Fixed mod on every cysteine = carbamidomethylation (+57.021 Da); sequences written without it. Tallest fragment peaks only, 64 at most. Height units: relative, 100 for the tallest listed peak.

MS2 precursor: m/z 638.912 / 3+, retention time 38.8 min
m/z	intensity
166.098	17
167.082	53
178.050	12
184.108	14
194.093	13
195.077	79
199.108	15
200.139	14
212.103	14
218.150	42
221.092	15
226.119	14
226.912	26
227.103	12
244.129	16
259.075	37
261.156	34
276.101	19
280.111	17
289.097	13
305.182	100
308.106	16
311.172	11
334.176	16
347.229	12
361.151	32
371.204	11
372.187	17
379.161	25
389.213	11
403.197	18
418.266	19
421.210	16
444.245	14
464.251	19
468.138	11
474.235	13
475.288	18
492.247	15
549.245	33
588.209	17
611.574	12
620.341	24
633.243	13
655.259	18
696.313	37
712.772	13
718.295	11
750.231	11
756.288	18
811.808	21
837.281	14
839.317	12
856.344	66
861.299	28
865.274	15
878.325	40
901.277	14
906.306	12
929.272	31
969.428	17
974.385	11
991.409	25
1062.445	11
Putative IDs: none found
Precursor neutral mass: 1913.714 Da

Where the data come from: Protease for the digest: trypsin. The instrument in this experiment was Orbitrap Exploris 480; ions were fragmented by HCD.